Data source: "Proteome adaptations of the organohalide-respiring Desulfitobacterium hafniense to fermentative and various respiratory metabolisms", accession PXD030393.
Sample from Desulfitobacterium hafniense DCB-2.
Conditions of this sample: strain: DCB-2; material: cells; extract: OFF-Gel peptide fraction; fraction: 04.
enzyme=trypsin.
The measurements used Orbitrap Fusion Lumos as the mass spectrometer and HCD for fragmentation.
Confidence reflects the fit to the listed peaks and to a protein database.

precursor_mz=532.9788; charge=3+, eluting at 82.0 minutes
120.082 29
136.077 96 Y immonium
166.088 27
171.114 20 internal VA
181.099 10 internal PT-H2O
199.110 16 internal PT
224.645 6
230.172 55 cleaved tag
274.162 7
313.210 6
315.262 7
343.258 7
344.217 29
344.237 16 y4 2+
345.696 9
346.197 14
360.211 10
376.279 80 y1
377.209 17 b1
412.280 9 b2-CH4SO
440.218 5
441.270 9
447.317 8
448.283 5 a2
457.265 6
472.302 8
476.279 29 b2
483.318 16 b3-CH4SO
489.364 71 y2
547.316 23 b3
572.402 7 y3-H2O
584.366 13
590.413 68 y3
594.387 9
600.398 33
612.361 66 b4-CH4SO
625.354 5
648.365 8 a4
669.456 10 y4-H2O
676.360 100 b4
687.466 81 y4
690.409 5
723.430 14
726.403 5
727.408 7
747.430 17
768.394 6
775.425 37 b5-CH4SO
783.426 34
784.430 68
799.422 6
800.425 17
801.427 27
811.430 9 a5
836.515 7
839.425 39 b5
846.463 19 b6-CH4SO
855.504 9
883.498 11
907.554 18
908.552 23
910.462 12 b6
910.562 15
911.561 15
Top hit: [+229.1629]-M[+15.9949]VAEYAPTLK[+229.1629], probability 0.99
Molecular formula: C67[13C]8H123N13[15N]2O20S | Theoretical neutral mass: 1595.8999 Da | Share of listed intensity explained: 62% | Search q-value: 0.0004 | Source protein: Urocanate reductase (Dhaf_3960, B8FSI5)